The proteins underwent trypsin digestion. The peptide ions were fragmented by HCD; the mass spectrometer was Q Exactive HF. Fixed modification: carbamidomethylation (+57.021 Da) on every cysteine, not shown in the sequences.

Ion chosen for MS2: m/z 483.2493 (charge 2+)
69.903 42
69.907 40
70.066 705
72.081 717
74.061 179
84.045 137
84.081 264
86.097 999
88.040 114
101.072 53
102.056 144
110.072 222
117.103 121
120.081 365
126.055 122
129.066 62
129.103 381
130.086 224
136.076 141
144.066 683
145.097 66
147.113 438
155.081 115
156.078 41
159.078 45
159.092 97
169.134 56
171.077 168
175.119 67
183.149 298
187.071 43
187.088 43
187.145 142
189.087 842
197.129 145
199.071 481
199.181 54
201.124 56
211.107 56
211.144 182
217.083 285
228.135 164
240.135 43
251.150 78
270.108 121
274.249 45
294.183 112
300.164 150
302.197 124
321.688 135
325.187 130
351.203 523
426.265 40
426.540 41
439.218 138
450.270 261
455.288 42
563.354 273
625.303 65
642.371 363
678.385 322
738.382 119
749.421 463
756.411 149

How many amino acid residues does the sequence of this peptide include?
It has 9 residues.

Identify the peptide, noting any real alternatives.
* DTADLVGFK (confident, 99%)

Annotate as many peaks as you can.
72.08 is imm(V) | 74.06 is imm(T) | 84.08 is imm(K-NH3) | 86.10 is imm(L/I) | 88.04 is a1+ | 120.08 is imm(F) | 129.10 is y1-H2O+ | 130.09 is y1-NH3+ | 147.11 is y1+ | 159.08 is internal AD-CO | 187.07 is internal AD | 189.09 is a2+ | 199.07 is b2-H2O+ | 217.08 is b2+ | 270.11 is b3-H2O+ | 294.18 is y2+ | 351.20 is y3+ | 450.27 is y4+ | 563.35 is y5+ | 678.39 is y6+ | 749.42 is y7+

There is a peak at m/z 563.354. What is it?
The ion observed at m/z 563.354 is y5+. It represents the last 5 residues (LVGFK), charge 1+.

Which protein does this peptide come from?
Protein FMC1 homolog (CG34117-RA, Q0IGZ9), residues 93 to 101; the same sequence is also encoded elsewhere (other genes: 1).

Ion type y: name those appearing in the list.
y1, y2, y3, y4, y5, y6 and y7.

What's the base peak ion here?
m/z 86.097 is due to imm(L/I), that is, the immonium ion of leucine or isoleucine.